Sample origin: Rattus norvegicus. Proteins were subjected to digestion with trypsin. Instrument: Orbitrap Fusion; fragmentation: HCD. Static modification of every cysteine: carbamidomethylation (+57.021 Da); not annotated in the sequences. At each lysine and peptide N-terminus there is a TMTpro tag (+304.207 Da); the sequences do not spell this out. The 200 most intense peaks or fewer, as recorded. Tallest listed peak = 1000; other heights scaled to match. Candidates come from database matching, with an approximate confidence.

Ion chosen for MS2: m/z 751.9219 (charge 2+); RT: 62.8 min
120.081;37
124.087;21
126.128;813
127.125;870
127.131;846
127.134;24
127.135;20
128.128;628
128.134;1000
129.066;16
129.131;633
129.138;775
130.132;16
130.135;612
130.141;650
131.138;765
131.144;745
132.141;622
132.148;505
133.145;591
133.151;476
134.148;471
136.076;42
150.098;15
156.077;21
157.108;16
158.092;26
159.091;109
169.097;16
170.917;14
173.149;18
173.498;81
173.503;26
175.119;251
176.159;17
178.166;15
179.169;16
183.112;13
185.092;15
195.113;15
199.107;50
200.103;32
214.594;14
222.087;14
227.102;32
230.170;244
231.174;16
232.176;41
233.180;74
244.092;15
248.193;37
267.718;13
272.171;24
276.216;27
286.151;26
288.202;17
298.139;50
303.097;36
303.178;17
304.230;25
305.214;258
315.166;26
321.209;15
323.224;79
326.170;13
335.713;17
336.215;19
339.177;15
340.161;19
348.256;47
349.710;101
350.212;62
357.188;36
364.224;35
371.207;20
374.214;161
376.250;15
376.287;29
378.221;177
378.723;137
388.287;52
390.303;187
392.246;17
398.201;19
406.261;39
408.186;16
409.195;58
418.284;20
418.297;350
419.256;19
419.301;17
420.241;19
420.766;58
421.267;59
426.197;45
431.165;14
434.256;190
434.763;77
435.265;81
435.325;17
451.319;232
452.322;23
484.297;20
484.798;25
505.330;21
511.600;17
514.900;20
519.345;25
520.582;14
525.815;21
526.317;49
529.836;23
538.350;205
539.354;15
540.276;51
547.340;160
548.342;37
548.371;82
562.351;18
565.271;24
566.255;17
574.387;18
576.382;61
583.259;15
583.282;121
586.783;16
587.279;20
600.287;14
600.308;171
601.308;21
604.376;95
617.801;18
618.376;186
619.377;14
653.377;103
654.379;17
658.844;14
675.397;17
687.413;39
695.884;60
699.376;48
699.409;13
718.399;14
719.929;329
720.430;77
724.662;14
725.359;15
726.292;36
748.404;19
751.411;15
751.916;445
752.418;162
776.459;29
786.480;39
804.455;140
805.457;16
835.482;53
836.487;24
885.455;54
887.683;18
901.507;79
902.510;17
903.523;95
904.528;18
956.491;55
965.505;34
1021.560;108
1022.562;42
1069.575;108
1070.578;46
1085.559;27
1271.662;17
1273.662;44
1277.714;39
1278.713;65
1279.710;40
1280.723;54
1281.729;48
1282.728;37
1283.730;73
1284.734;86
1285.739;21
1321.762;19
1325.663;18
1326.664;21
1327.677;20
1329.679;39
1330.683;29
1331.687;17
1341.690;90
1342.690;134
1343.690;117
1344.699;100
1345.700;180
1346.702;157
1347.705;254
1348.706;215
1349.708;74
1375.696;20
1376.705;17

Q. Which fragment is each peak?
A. 175.119 [y1]; 303.178 [y2]; 374.214 [y3]; 600.308 [y5]; 699.376 [y6]; 885.455 [y7]; 956.491 [y8]; 1069.575 [y9]; 434.256 [b1]; 547.340 [b2]; 618.376 [b3]; 804.455 [b4]; 903.523 [b5]; 157.108 [y1-H2O]; 158.092 [y1-NH3]; 286.151 [y2-NH3]; 357.188 [y3-NH3]; 583.282 [y5-NH3]; 406.261 [a1]; 519.345 [a2]; 776.459 [a4]; 751.916 [parent²⁺]; 298.139 [int PEA]; 326.170 [int VPE]; 371.207 [int LAW]; 426.197 [int PEAQ]; 159.091 [W immonium]; 305.214 [whole tag]; 126.128 [tag reporter]; 127.125 [tag reporter]; 127.131 [tag reporter]; 127.134 [tag reporter]; 127.135 [tag reporter]; 128.128 [tag reporter]; 128.134 [tag reporter]; 129.131 [tag reporter]; 129.138 [tag reporter]; 130.132 [tag reporter]; 130.135 [tag reporter]; 130.141 [tag reporter]; 131.138 [tag reporter]; 131.144 [tag reporter]; 132.141 [tag reporter]; 132.148 [tag reporter]; 133.145 [tag reporter]; 133.151 [tag reporter]; 134.148 [tag reporter]; 548.342 [b2 isotope]; 601.308 [y5 isotope]; 619.377 [b3 isotope]; 752.418 [parent²⁺ isotope]; 805.457 [b4 isotope]; 904.528 [b5 isotope]; 1070.578 [y9 isotope]

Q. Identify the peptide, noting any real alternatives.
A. ELAWVPEAQR
Confidence in the match: 90%

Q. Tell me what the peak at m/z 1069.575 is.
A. mz=1069.575; ion=y9; description=the last 9 residues (LAWVPEAQR), charge 1+

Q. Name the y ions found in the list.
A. y1, y2, y3, y5, y6, y7, y8 and y9.